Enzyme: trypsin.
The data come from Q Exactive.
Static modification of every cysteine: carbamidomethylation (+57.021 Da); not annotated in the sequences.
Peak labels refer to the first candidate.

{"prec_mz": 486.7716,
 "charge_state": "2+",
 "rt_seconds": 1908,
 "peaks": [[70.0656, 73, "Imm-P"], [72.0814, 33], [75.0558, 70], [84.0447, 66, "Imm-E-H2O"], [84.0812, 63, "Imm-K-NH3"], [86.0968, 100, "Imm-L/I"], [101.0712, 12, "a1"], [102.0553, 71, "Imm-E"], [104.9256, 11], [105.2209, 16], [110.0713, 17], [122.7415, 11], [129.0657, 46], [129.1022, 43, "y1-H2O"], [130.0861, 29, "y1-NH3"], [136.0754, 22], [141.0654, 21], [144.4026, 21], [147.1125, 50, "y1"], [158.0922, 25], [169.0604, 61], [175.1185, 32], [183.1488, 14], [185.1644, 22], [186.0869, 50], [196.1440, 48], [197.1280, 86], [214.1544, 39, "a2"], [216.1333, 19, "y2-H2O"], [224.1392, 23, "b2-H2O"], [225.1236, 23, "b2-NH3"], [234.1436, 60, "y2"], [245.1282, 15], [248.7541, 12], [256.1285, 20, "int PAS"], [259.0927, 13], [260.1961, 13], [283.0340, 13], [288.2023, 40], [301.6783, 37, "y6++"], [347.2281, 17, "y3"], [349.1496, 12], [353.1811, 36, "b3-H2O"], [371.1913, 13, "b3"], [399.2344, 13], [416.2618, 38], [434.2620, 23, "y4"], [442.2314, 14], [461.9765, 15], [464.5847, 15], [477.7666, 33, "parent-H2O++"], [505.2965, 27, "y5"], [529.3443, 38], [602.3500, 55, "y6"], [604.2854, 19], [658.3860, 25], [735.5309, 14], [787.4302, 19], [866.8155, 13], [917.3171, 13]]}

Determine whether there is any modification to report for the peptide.
No, none.

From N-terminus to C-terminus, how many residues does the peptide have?
It has 9 residues.

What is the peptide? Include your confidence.
QLEPASLSK, probability 99%

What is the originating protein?
Microsomal triglyceride transfer protein (MTTP, A0A671WSL7), residues 354 to 362.

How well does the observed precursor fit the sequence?
The m/z should be 486.7717 in theory, so the error is -0.1 ppm.

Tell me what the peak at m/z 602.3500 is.
m/z 602.3500 = y6; the last 6 residues (PASLSK), charge 1+.

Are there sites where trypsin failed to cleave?
No.